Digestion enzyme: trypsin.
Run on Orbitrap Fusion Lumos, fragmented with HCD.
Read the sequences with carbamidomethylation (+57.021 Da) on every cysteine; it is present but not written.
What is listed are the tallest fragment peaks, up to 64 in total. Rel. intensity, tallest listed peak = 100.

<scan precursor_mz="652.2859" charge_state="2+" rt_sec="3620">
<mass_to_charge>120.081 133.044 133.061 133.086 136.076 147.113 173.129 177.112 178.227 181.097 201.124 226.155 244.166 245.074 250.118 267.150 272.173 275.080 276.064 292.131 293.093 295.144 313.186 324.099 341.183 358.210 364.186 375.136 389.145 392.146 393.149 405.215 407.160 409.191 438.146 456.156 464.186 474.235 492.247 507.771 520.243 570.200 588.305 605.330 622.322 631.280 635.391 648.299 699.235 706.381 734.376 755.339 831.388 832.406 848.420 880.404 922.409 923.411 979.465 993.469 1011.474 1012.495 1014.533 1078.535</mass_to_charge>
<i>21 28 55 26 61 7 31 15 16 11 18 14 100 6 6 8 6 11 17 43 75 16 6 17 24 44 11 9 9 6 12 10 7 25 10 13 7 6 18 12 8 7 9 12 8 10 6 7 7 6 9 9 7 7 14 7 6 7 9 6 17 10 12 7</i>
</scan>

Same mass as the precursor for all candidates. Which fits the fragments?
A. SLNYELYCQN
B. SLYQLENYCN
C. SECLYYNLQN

B

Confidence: 0.99
Fragment matches:
* 133.044 = imm C(cam)
* 133.061 = y1
* 136.076 = imm Y
* 173.129 = a2
* 201.124 = b2
* 275.080 = y2-H2O
* 276.064 = y2-NH3
* 293.093 = y2
* 364.186 = b3
* 389.145 = int. ENY-H2O
* 405.215 = int. LYQ
* 407.160 = int. ENY
* 438.146 = y3-H2O
* 456.156 = y3
* 474.235 = b4-H2O
* 492.247 = b4
* 520.243 = int. LENY
* 570.200 = y4
* 588.305 = b5-NH3
* 605.330 = b5
* 699.235 = y5
* 706.381 = a6
* 734.376 = b6
* 831.388 = b7-NH3
* 848.420 = b7
* 993.469 = b8-H2O
* 1011.474 = b8